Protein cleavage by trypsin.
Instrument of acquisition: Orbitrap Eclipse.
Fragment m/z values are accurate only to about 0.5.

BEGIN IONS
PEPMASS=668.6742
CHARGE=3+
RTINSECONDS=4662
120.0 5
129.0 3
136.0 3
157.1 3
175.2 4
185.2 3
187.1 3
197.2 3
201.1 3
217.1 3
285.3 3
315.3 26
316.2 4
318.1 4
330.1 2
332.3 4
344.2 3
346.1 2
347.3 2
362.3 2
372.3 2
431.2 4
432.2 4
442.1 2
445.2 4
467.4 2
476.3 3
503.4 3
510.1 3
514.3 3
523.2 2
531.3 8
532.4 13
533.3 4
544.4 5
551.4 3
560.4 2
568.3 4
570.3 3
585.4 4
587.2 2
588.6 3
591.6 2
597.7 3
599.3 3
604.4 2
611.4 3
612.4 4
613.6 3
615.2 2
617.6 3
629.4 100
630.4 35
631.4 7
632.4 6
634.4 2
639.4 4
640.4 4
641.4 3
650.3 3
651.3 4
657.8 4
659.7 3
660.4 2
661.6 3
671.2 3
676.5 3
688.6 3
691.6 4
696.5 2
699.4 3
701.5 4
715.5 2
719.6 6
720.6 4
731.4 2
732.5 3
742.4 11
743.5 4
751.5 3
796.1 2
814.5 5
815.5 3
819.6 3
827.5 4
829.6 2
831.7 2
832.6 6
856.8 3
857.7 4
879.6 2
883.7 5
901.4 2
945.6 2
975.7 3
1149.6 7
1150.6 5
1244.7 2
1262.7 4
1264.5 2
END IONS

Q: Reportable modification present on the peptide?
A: Yes, oxidation on M4.

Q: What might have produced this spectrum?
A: GVQM(+15.99)VTSLSDDLLPSVNGR
Est. probability: 99%

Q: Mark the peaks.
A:
175.2,y1
445.2,y4
532.4,y5
629.4,y6
315.3,y6^2+
742.4,y7
157.1,b2
285.3,b3
531.3,b5
832.6,b8
1149.6,b11
1262.7,b12
611.4,y6-H2O
612.4,y6-NH3
814.5,b8-H2O
533.3,y5 isotope
630.4,y6 isotope
743.5,y7 isotope
1150.6,b11 isotope